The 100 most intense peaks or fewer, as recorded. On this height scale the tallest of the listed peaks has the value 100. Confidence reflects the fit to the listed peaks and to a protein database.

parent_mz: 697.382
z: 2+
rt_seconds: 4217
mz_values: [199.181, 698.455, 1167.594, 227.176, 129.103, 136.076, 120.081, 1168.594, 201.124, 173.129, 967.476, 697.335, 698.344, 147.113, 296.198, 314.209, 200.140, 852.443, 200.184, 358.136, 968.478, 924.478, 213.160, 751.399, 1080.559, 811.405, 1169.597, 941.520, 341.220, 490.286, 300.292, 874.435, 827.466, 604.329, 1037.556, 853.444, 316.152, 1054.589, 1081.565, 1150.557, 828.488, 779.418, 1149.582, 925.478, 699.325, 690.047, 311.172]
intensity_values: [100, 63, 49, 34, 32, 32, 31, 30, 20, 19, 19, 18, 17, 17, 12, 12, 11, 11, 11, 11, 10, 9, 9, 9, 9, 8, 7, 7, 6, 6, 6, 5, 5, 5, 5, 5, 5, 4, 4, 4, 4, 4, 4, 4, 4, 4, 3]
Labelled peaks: 147.113 is y1 +K | 490.286 is y4 +TIE | 604.329 is y5 +N | 751.399 is y6 +F | 852.443 is y7 +T | 967.476 is y8 +D | 1080.559 is y9 +L | 1167.594 is y10 +S | 227.176 is b2 +II | 314.209 is b3 +S | 129.103 is y1-H2O | 1149.582 is y10-H2O | 1150.557 is y10-NH3 | 296.198 is b3-H2O | 199.181 is a2 | 173.129 is internal-IS-CO | 201.124 is internal-IS | 316.152 is internal-SLD | 120.081 is immonium F | 200.184 is a2 isotope | 853.444 is y7 isotope | 968.478 is y8 isotope | 1081.565 is y9 isotope | 1168.594 is y10 isotope | 1169.597 is y10 2nd isotope
Candidate sequences:
  IISLDTFNTIEK, 99%
Elemental formula: C63H104N14O21 | Calculated monoisotopic mass: 1392.7500 Da | Explained intensity: 66% | Bonds covered: 8 of 11 | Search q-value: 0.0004 | Protein: Eukaryotic translation initiation factor 4E, putative (PF3D7_0111800, B9ZSJ0) | Protein positions: 278-289 | Protein's organism: Plasmodium falciparum | Order not fixed by the main ion series: T9-E11

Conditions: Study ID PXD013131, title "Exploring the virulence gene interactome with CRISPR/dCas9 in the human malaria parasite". Taxonomy: Plasmodium falciparum 3D7. Conditions of this sample: strain: 3D7. Digested with trypsin. MS instrument: Q Exactive HF-X | fragmentation: HCD.